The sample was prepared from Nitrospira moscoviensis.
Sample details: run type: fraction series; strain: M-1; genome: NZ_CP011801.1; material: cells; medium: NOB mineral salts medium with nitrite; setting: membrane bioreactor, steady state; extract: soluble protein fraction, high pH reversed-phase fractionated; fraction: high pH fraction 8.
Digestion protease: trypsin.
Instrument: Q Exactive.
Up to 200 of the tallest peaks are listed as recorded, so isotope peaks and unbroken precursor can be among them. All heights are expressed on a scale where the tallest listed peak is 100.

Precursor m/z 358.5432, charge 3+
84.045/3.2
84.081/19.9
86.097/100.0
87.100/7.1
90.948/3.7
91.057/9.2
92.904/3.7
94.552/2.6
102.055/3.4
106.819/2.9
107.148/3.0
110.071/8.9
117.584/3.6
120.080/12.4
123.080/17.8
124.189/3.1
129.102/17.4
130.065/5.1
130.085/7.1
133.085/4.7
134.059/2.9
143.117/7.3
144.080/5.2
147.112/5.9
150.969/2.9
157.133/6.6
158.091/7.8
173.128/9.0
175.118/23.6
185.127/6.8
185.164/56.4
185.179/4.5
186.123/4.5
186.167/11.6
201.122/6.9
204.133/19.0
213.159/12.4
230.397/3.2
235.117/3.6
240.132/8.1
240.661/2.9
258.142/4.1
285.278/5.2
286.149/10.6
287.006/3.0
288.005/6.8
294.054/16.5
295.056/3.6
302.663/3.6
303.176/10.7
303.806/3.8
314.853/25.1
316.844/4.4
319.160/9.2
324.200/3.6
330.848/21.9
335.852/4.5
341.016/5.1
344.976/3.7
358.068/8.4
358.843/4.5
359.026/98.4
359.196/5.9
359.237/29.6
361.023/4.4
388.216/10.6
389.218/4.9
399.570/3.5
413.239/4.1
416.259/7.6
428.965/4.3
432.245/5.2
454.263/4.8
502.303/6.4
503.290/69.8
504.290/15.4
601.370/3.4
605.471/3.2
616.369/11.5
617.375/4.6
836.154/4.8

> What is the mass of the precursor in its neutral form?
The value is 1072.608 Da, the product of (m/z − 1.00728) and 3.

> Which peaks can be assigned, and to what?
147.112,y1 +K
204.133,y2 +G
319.160,y3 +D
432.245,y4 +L
503.290,y5 +A
258.142,b2 +EK
129.102,y1-H2O
130.085,y1-NH3
186.123,y2-H2O
240.132,b2-H2O
454.263,b4-H2O
102.055,a1
84.045,immonium E-H2O
84.081,immonium K-NH3
86.097,immonium L/I
87.100,immonium L/I+i
504.290,y5+i

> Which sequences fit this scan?
* EKTLVALDGK	0.99